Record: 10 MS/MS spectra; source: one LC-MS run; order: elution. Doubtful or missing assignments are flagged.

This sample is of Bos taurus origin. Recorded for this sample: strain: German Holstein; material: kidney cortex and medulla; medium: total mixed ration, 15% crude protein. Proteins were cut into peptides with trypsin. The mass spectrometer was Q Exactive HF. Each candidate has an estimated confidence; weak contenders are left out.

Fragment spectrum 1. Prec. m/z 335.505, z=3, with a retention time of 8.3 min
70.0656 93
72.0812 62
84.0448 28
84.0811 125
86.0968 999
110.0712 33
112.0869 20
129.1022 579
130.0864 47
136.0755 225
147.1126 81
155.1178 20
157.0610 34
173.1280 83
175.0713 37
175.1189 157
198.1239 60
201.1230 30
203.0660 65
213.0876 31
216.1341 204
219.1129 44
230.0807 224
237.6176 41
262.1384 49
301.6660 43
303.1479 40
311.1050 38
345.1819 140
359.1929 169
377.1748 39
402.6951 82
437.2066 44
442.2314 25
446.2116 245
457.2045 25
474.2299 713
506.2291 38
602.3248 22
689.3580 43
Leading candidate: LSDSKPSDR
Reliability: confident
Explained intensity: 65%
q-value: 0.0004
Protein match: Electrogenic sodium bicarbonate cotransporter 1 (SLC4A4, Q9GL77)
Protein positions: 1058-1066
Termini: one end was not made by the enzyme
Explained peaks: 70.0656 Imm-P, 84.0811 Imm-K-NH3, 86.0968 Imm-L/I, 112.0869 Imm-R-NH3, 173.1280 a2, 175.0713 SD-CO internal, 175.1189 y1, 198.1239 SK-H2O internal, 201.1230 b2, 203.0660 SD internal, 216.1341 SK internal, 237.6176 y4^2, 301.6660 y5^2, 345.1819 y6^2, 377.1748 y3, 402.6951 y7^2, 437.2066 y8-H2O^2, 446.2116 y8^2, 457.2045 y4-NH3, 474.2299 y4, 602.3248 y5, 689.3580 y6

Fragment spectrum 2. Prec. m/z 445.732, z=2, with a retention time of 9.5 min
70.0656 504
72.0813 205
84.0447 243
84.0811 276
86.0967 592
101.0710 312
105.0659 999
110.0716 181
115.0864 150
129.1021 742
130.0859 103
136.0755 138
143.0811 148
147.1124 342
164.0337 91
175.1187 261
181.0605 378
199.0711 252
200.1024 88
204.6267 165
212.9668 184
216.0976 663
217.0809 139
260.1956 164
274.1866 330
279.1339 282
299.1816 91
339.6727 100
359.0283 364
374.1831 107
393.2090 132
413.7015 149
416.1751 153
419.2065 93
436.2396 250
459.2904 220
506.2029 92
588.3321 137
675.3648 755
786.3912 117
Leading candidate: SQSEAQLK
Reliability: confident
Explained intensity: 49%
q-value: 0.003
Protein match: Short/branched chain specific acyl-CoA dehydrogenase, mitochondrial (ACADSB, Q5EAD4)
Protein positions: 36-43
Termini: one end was not made by the enzyme
Explained peaks: 84.0447 Imm-E-H2O, 84.0811 Imm-K-NH3, 86.0967 Imm-L/I, 101.0710 Imm-Q, 129.1021 y1-H2O, 130.0859 y1-NH3, 147.1124 y1, 199.0711 b2-NH3, 216.0976 b2, 260.1956 y2, 393.2090 y7-H2O^2, 416.1751 QSEA internal, 459.2904 y4, 588.3321 y5, 675.3648 y6, 786.3912 y7-NH3

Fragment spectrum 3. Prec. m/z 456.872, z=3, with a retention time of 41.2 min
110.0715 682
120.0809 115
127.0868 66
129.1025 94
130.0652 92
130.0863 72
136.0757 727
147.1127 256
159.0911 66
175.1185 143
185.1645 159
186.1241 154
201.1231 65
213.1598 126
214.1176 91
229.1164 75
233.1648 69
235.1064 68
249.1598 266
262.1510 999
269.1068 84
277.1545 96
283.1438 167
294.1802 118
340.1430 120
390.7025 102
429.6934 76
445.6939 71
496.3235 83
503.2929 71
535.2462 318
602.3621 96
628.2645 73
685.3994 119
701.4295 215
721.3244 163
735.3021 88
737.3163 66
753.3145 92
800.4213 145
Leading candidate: IYAM(diox)HWGTDSR
Reliability: tentative
Other contenders: IYAMHW(diox)GTDSR [tentative]
Same sequence; the site is what is uncertain.
Explained peaks (first sequence): 110.0715 Imm-H, 136.0757 Imm-Y, 159.0911 Imm-W, 175.1185 y1, 235.1064 YA internal, 249.1598 a2, 262.1510 y2, 277.1545 b2, 429.6934 y7^2, 535.2462 y5, 628.2645 y10^2, 721.3244 y6

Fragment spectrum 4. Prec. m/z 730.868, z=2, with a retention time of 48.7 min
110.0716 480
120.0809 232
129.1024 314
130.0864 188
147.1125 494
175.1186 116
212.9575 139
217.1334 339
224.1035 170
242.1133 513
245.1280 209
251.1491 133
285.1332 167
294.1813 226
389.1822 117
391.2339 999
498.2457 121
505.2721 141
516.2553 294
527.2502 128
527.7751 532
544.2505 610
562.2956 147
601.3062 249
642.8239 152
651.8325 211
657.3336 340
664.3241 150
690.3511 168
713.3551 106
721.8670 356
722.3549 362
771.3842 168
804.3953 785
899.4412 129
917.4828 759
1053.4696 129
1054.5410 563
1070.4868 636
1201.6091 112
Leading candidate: GTTFHINQGNPFK
Reliability: confident
Explained intensity: 92%
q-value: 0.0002
Termini: one end was not made by the enzyme
Explained peaks: 110.0716 Imm-H, 120.0809 Imm-F, 129.1024 y1-H2O, 130.0864 y1-NH3, 147.1125 y1, 217.1334 PF-CO internal, 242.1133 b3-H2O, 245.1280 PF internal, 251.1491 HI internal, 285.1332 FH internal, 294.1813 y2, 389.1822 b4-H2O, 391.2339 y3, 505.2721 y4, 516.2553 a5, 527.7751 y9^2, 544.2505 b5, 562.2956 y5, 601.3062 y10^2, 642.8239 y11-H2O^2, 651.8325 y11^2, 657.3336 b6, 690.3511 y6, 721.8670 p-H2O^2, 722.3549 p-NH3^2, 771.3842 b7, 804.3953 y7, 899.4412 b8, 917.4828 y8, 1053.4696 b10-NH3, 1054.5410 y9, 1070.4868 b10, 1201.6091 y10

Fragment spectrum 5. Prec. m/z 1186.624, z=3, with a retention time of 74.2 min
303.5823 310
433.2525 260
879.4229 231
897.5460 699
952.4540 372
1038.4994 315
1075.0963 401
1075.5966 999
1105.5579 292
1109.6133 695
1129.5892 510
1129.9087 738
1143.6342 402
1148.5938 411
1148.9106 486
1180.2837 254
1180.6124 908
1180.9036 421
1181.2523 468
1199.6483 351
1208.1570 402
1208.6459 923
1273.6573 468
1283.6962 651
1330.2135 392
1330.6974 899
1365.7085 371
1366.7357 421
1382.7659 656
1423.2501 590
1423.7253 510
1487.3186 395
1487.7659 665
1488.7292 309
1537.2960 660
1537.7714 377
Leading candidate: IGPSEVEN(deam)ALMEHPAVVETAVVSSPDPIRGEVVK picked at isotope +1
Reliability: fairly confident
Explained intensity: 58%
Explained peaks: 879.4229 b17-NH3^2, 897.5460 y8, 952.4540 b18^2, 1038.4994 b20^2, 1075.0963 y21^2, 1075.5966 y21^2 isotope, 1109.6133 y10, 1143.6342 y22^2, 1180.2837 p-H2O^3, 1180.6124 p-NH3^3, 1199.6483 y23-NH3^2, 1208.1570 y23^2, 1273.6573 y24^2, 1283.6962 y12, 1330.2135 y25^2, 1365.7085 y26^2, 1382.7659 y13, 1423.2501 y27^2, 1487.7659 y28^2, 1537.2960 y29^2

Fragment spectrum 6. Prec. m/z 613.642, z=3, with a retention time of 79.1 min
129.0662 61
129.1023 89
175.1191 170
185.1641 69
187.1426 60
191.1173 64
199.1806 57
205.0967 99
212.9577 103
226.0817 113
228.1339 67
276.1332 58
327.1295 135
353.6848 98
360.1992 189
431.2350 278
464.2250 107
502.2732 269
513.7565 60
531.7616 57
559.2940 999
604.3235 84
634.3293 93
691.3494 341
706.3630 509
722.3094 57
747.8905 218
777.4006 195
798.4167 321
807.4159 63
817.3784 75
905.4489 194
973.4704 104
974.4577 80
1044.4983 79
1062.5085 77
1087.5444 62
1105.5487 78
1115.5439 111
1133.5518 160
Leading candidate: unidentified

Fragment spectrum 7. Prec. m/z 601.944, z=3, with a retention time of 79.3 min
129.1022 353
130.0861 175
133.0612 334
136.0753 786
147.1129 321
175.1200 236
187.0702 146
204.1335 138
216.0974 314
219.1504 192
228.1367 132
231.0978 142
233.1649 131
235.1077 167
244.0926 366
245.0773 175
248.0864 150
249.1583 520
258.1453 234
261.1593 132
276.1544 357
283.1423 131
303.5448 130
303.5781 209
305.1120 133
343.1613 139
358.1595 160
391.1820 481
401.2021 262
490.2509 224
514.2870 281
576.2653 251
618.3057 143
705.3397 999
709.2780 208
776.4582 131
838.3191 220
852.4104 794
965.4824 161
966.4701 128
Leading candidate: YLADMDELFSQVDEK picked at isotope +1
Reliability: confident
Explained intensity: 69%
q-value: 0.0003
Explained peaks: 129.1022 y1-H2O, 130.0861 y1-NH3, 136.0753 Imm-Y, 147.1129 y1, 187.0702 AD internal, 216.0974 SQ internal, 233.1649 LF-CO internal, 235.1077 FS internal, 245.0773 DE internal, 249.1583 a2, 258.1453 y2-H2O, 261.1593 LF internal, 276.1544 y2, 343.1613 QVD internal, 358.1595 DEL internal, 391.1820 y3, 490.2509 y4, 618.3057 y5, 705.3397 y6, 709.2780 b6, 838.3191 b7, 852.4104 y7, 965.4824 y8

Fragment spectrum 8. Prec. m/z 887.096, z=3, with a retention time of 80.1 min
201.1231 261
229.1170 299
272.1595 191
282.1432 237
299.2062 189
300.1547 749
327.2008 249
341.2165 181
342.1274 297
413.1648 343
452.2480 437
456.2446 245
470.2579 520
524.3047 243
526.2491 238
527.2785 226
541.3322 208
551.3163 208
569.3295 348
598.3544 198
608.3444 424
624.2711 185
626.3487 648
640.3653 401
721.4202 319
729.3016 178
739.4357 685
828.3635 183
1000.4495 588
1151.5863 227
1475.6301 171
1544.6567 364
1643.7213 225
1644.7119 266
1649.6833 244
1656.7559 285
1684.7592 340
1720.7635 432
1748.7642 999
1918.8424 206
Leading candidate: EVALGVGIPEDAIFTM(ox)PDRGEC(pam)VPG
Reliability: fairly confident
Explained intensity: 59%
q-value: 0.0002
Termini: one end was not made by the enzyme
Explained peaks: 201.1231 a2, 229.1170 b2, 272.1595 y3, 282.1432 b3-H2O, 300.1547 b3, 327.2008 LGVG internal, 341.2165 VALG internal, 342.1274 PED internal, 413.1648 PEDA internal, 452.2480 b5-H2O, 470.2579 b5, 526.2491 PEDAI internal, 541.3322 a6, 551.3163 b6-H2O, 569.3295 b6, 598.3544 a7, 608.3444 b7-H2O, 626.3487 b7, 721.4202 b8-H2O, 739.4357 b8, 1000.4495 y9, 1151.5863 b12

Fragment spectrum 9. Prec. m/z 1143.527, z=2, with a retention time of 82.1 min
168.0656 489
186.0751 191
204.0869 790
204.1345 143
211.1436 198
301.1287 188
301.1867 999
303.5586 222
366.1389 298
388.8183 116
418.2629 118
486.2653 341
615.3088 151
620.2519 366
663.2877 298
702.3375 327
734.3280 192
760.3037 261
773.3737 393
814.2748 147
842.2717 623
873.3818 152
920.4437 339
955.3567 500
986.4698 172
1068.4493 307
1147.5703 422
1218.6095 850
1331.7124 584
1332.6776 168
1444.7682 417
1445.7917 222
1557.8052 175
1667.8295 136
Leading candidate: YHDFGC(triox)ALLANLFASEGQPGK
Reliability: fairly confident
Explained intensity: 63%
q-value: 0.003
Explained peaks: 204.1345 y2, 301.1287 b2, 301.1867 y3, 486.2653 y5, 615.3088 y6, 620.2519 b5, 702.3375 y7, 773.3737 y8, 814.2748 a7, 842.2717 b7, 920.4437 y9, 955.3567 b8, 1068.4493 b9, 1147.5703 y11, 1218.6095 y12, 1331.7124 y13, 1444.7682 y14

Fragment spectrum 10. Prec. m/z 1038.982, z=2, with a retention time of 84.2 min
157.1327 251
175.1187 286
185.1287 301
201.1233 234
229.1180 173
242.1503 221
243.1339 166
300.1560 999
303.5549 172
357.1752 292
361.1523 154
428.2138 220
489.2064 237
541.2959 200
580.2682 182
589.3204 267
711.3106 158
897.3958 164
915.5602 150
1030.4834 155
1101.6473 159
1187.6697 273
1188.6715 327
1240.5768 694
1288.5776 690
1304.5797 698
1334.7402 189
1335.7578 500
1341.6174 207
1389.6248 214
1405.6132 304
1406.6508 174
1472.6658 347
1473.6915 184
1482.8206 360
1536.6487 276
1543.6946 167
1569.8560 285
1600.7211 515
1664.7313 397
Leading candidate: ALDIGAM(ox)TPFFWMFEER
Reliability: confident
Explained intensity: 49%
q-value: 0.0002
Protein match: NADH dehydrogenase [ubiquinone] iron-sulfur protein 2, mitochondrial (NDUFS2, P17694)
Protein positions: 191-207
Termini: one end was not made by the enzyme
Explained peaks: 157.1327 a2, 175.1187 y1, 185.1287 b2, 242.1503 IGA internal, 300.1560 b3, 357.1752 DIGA internal, 541.2959 b6, 580.2682 y4, 711.3106 y5, 897.3958 y6, 1030.4834 p-NH3^2, 1288.5776 y9, 1389.6248 y10, 1472.6658 y11-CH4SO, 1536.6487 y11, 1543.6946 y12-CH4SO, 1600.7211 y13-CH4SO, 1664.7313 y13